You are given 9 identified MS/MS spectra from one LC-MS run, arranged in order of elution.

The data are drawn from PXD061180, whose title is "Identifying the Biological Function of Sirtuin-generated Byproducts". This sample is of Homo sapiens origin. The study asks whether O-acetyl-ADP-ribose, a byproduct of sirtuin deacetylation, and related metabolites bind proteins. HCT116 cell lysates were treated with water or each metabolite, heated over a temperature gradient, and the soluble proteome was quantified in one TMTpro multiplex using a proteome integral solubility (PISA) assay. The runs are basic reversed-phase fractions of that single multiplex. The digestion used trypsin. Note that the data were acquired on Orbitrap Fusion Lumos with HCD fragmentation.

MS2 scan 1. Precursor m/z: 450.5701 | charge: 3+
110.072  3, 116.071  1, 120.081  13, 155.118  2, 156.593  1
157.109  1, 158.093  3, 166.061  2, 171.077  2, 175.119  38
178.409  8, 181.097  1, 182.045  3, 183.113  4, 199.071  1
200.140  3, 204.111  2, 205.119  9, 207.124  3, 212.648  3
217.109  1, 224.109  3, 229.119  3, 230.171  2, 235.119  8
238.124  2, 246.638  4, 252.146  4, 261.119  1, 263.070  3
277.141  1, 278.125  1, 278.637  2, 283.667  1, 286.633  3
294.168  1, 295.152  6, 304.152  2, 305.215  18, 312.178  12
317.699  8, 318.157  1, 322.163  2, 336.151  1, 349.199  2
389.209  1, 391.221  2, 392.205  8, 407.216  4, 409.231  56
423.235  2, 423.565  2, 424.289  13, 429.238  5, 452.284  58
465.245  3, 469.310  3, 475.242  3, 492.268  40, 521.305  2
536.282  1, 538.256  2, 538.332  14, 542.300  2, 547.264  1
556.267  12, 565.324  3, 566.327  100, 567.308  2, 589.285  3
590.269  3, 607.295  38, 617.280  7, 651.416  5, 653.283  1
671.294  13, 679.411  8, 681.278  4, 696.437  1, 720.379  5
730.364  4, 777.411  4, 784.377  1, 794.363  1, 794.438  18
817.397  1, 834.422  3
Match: [+304.2071]-FNIDM[+15.9949]PHR
Confidence: almost certain
PTMs: a TMTpro tag on the N-terminus and oxidation on M5; Monoisotopic mass: 1348.6882 Da; Taxon: Homo sapiens
Interpreted peaks: immonium H = 110.072, immonium F = 120.081, y2++ = 156.593, y1-H2O = 157.109, y1-NH3 = 158.093, y1 = 175.119, y3++ = 205.119, int. PH-CO = 207.124, int. ID = 229.119, int. PH = 235.119, y4-CH4SO++ = 246.638, int. DM[+15.9949] = 263.070, y4++ = 278.637, y2-H2O = 294.168, y2-NH3 = 295.152, y5-CH4SO++ = 304.152, whole tag = 305.215, y2 = 312.178, y5++ = 336.151, y3-H2O = 391.221, y3-NH3 = 392.205, y3 = 409.231, a1 = 424.289, p-CH4SO+++ = 429.238, b1 = 452.284, y4-CH4SO = 492.268, y4-H2O = 538.256, a2 = 538.332, y4 = 556.267, b2 = 566.327, y5-CH4SO = 607.295, a3 = 651.416, y5-H2O = 653.283, y5 = 671.294, b3 = 679.411, y6-CH4SO = 720.379, b4-NH3 = 777.411, y6 = 784.377, b4 = 794.438, y7-CH4SO = 834.422

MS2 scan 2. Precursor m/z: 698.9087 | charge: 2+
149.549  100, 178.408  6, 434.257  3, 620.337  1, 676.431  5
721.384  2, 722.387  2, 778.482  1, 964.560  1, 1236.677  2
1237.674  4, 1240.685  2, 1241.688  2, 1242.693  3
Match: [+304.2071]-EWTPAGK[+304.2071]
Confidence: highly likely
PTMs: a TMTpro tag on the N-terminus and a TMTpro tag on K7; Monoisotopic mass: 1395.8007 Da; Taxon: Homo sapiens
Interpreted peaks: b1 = 434.257, b2 = 620.337, y4 = 676.431, b3 = 721.384

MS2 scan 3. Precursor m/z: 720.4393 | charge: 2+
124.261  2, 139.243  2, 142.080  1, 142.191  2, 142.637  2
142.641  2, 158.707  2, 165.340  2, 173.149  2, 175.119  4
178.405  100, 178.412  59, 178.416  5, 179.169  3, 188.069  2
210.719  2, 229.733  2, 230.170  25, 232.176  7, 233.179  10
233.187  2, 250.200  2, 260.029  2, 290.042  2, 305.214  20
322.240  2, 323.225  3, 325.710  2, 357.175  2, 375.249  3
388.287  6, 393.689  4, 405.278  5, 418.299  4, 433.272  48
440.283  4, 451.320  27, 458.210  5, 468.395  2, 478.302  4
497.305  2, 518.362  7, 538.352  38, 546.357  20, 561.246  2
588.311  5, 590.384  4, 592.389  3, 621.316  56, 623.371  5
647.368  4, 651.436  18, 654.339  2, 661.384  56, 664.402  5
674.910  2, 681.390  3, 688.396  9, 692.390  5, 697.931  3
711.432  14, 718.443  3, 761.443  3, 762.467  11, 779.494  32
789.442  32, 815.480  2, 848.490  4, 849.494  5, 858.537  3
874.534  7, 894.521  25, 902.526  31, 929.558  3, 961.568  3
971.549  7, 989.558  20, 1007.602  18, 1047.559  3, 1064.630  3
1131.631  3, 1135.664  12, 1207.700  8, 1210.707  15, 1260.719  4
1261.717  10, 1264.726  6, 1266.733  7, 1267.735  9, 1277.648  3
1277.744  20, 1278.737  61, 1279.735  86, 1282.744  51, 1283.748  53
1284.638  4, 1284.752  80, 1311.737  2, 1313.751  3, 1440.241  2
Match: [+304.2071]-QIDQLSK[+304.2071]
Confidence: almost certain
PTMs: a TMTpro tag on the N-terminus and a TMTpro tag on K7; Monoisotopic mass: 1438.8641 Da; Taxon: Homo sapiens
Interpreted peaks: whole tag = 305.214, int. IDQ = 357.175, a1 = 405.278, b1 = 433.272, y1 = 451.320, a2 = 518.362, y2 = 538.352, b2 = 546.357, y3 = 651.436, b3 = 661.384, p-H2O++ = 711.432, a4 = 761.443, y4-NH3 = 762.467, y4 = 779.494, b4 = 789.442, a5 = 874.534, y5 = 894.521, b5 = 902.526, a6 = 961.568, b6-H2O = 971.549, b6 = 989.558, y6 = 1007.602

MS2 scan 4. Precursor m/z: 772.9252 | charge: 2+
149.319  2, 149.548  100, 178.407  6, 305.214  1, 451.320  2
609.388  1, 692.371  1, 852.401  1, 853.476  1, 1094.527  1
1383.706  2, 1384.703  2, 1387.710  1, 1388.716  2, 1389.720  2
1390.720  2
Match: [+304.2071]-C[+57.0215]NIC[+57.0215]IEK[+304.2071]
Confidence: highly likely
PTMs: a TMTpro tag on the N-terminus, carbamidomethylation on C1, carbamidomethylation on C4 and a TMTpro tag on K7; Monoisotopic mass: 1543.8348 Da; Taxon: Homo sapiens
Interpreted peaks: whole tag = 305.214, y1 = 451.320, b3 = 692.371, b4 = 852.401, y4 = 853.476, b6 = 1094.527

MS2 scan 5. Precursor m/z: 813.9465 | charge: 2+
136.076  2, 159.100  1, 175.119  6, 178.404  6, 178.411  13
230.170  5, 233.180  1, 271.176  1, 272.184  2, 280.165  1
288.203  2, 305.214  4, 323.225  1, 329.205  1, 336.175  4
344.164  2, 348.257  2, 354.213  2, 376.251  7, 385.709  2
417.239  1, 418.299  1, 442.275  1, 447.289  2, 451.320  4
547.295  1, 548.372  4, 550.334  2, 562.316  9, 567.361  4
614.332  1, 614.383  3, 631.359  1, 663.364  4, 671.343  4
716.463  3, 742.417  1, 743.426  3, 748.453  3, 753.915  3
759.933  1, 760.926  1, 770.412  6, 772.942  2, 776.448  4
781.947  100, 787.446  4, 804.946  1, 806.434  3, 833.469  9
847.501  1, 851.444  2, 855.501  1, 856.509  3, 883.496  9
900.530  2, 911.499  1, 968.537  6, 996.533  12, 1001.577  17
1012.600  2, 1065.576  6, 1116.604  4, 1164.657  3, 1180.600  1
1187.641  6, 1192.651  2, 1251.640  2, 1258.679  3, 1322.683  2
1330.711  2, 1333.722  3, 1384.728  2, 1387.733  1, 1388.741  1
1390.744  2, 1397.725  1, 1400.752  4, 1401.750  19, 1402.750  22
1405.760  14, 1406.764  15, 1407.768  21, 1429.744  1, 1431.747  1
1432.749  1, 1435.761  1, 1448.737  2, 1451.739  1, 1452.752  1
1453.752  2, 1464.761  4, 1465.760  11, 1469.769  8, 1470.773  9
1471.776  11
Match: [+304.2071]-AADTIGYPVM[+15.9949]IR
Confidence: almost certain
PTMs: a TMTpro tag on the N-terminus and oxidation on M10; Monoisotopic mass: 1625.8772 Da; Taxon: Homo sapiens
Interpreted peaks: immonium Y = 136.076, y1 = 175.119, y2-NH3 = 271.176, y2 = 288.203, whole tag = 305.214, a1 = 348.257, b1 = 376.251, b2 = 447.289, b3 = 562.316, y5-CH4SO = 567.361, y5-NH3 = 614.332, y5 = 631.359, b4 = 663.364, a5 = 748.453, b5 = 776.448, p-CH4SO++ = 781.947, y7-CH4SO = 787.446, p-H2O++ = 804.946, b6 = 833.469, y7 = 851.444, y8-CH4SO = 900.530, a7 = 968.537, b7 = 996.533, y9-CH4SO = 1001.577, y9 = 1065.576, y10-CH4SO = 1116.604, a9 = 1164.657, y10 = 1180.600, y11-CH4SO = 1187.641, b9 = 1192.651, y11 = 1251.640

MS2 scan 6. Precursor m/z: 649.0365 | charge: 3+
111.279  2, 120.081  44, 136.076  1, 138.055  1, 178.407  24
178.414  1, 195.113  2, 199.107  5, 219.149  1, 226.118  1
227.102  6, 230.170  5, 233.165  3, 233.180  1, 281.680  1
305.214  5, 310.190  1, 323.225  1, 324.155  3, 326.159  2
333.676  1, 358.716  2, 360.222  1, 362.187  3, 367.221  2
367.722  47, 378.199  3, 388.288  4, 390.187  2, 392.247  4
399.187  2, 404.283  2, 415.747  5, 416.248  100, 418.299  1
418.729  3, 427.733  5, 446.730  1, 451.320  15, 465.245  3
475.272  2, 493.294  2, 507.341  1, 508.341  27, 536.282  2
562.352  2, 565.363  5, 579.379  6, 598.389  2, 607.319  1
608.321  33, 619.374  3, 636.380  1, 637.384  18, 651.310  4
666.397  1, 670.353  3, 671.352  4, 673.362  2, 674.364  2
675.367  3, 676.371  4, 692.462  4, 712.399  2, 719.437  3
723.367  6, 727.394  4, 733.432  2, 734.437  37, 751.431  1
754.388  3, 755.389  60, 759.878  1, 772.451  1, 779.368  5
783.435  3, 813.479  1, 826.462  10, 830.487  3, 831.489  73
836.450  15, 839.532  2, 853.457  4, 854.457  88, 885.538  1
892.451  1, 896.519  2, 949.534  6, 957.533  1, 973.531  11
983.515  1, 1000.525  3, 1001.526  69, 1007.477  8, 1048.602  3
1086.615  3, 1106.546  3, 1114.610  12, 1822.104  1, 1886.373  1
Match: [+304.2071]-STDFVFIPPEGK[+304.2071]
Confidence: almost certain
PTMs: a TMTpro tag on the N-terminus and a TMTpro tag on K12; Monoisotopic mass: 1944.0854 Da; Taxon: Homo sapiens
Interpreted peaks: immonium F = 120.081, int. PP = 195.113, int. PE-CO = 199.107, int. PE = 227.102, whole tag = 305.214, y3-H2O++ = 310.190, int. PPE = 324.155, y4-H2O++ = 358.716, y4++ = 367.722, b1 = 392.247, y5++ = 416.248, y1 = 451.320, b2 = 493.294, y2 = 508.341, b3 = 608.321, y3-H2O = 619.374, y3 = 637.384, a4 = 727.394, y4 = 734.437, b4 = 755.389, y5-H2O = 813.479, a5 = 826.462, y5 = 831.489, b5-H2O = 836.450, b5 = 854.457, a6 = 973.531, b6-H2O = 983.515, b6 = 1001.526, a7 = 1086.615, b7 = 1114.610

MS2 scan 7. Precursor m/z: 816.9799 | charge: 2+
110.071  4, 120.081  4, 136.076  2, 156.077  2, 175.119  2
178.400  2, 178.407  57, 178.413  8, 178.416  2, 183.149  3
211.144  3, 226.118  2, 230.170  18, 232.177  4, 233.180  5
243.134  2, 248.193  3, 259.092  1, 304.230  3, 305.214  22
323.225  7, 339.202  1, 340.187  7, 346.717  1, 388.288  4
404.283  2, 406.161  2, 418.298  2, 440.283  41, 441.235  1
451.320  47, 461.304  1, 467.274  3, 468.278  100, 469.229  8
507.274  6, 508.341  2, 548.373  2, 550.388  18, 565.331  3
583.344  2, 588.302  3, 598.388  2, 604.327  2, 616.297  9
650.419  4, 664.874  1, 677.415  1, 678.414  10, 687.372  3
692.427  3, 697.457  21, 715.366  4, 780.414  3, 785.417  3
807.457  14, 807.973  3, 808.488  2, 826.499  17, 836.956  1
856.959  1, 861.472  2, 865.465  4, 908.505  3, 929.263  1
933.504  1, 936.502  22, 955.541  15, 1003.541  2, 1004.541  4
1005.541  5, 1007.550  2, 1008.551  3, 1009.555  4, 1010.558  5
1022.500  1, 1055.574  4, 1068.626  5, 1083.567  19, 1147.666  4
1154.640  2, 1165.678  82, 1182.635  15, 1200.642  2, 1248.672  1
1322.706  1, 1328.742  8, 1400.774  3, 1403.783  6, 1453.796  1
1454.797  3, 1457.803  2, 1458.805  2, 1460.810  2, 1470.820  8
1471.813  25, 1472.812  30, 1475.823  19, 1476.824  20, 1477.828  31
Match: [+304.2071]-YPLEEFVK[+304.2071]
Confidence: almost certain
PTMs: a TMTpro tag on the N-terminus and a TMTpro tag on K8; Monoisotopic mass: 1631.9420 Da; Taxon: Homo sapiens
Interpreted peaks: immonium F = 120.081, immonium Y = 136.076, int. PL-CO = 183.149, int. PL = 211.144, int. LE = 243.134, int. EE = 259.092, whole tag = 305.214, int. PLE = 340.187, int. EEF = 406.161, a1 = 440.283, y1 = 451.320, b1 = 468.278, int. PLEE = 469.229, y2 = 550.388, b2 = 565.331, y7++ = 583.344, int. PLEEF = 616.297, a3 = 650.419, b3 = 678.414, y3 = 697.457, int. PLEEFV = 715.366, b4 = 807.457, p-H2O++ = 807.973, y4-H2O = 808.488, y4 = 826.499, a5 = 908.505, b5 = 936.502, y5 = 955.541, a6 = 1055.574, y6 = 1068.626, b6 = 1083.567, y7-H2O = 1147.666, a7 = 1154.640, y7 = 1165.678, b7 = 1182.635

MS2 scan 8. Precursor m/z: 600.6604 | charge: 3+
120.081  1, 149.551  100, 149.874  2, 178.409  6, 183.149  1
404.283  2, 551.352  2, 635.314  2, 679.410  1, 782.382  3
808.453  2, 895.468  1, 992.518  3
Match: [+304.2071]-VFQEPLFYEAPR
Confidence: highly likely
PTMs: a TMTpro tag on the N-terminus; Monoisotopic mass: 1798.9579 Da; Taxon: Homo sapiens
Interpreted peaks: immonium F = 120.081, b1 = 404.283, b2 = 551.352, y5 = 635.314, b3 = 679.410, y6 = 782.382, b4 = 808.453, y7 = 895.468, y8 = 992.518

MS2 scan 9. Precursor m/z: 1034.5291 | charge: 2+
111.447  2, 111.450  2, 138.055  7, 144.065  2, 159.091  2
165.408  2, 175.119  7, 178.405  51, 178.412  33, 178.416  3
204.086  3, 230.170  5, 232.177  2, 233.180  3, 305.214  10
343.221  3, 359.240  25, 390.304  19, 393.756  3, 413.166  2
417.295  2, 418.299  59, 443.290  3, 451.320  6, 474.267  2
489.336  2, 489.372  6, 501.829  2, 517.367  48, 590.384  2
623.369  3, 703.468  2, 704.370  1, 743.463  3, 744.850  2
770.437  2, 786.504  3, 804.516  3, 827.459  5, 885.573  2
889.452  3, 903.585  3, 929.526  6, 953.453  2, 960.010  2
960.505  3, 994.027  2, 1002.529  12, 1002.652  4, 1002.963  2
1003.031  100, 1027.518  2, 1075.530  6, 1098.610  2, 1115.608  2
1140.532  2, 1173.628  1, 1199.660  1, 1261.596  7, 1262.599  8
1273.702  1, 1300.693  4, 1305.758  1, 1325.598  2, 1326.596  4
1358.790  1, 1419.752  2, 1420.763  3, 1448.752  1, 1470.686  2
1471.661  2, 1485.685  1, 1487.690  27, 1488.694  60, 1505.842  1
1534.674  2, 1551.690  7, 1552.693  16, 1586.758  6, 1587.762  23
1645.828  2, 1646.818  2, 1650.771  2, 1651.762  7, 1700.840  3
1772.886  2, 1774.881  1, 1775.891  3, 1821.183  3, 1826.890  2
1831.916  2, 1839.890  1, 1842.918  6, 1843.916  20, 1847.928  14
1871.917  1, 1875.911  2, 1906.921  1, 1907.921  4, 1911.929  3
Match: [+304.2071]-IVPEGEWGQFM[+15.9949]DALR
Confidence: almost certain
PTMs: a TMTpro tag on the N-terminus and oxidation on M11; Monoisotopic mass: 2067.0420 Da; Taxon: Homo sapiens
Interpreted peaks: immonium W = 159.091, y1 = 175.119, whole tag = 305.214, y3 = 359.240, a1 = 390.304, int. PEGE = 413.166, b1 = 418.299, y4 = 474.267, a2 = 489.372, b2 = 517.367, y6-CH4SO = 704.370, b4 = 743.463, y8-CH4SO = 889.452, b6 = 929.526, y8 = 953.453, p-CH4SO++ = 1002.529, y9-CH4SO = 1075.530, b7 = 1115.608, y11-CH4SO = 1261.596, y11-CH4SO iso1 = 1262.599, b9 = 1300.693, y11 = 1325.598, y13-CH4SO = 1487.690, y13-NH3 = 1534.674, y13 = 1551.690, y14-CH4SO = 1586.758, b12-CH4SO = 1645.828, b12-CH4SO iso1 = 1646.818, y14 = 1650.771, b14-H2O = 1875.911